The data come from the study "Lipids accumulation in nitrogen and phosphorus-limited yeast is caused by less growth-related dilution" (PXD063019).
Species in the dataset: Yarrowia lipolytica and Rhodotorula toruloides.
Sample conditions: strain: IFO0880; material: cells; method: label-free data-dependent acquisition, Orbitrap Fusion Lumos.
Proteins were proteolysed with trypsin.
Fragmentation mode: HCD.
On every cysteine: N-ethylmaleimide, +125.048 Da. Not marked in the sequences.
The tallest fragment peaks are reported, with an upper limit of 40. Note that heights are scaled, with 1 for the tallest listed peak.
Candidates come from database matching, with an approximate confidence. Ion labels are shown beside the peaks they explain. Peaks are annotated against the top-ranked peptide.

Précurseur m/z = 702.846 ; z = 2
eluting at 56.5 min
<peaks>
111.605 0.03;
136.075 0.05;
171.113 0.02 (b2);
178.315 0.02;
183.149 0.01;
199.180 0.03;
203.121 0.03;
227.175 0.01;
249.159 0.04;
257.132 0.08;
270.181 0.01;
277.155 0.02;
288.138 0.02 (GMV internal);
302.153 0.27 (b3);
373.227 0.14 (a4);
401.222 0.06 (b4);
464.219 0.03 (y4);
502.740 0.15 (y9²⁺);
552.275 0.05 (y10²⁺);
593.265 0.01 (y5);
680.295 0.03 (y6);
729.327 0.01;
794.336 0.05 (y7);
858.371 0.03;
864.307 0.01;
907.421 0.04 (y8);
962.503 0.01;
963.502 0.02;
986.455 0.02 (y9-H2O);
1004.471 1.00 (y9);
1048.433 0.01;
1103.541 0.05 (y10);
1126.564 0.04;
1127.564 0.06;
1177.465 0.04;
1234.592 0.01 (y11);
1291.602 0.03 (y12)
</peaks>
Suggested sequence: LGMVPLNSEGMEK
Assignment confidence: 0.99
PTMs: none | Molecular formula: C59H101N15O20S2 | Intensity explained: 78% | Bond coverage: 9 of 12 | Observed mass: 1403.677 Da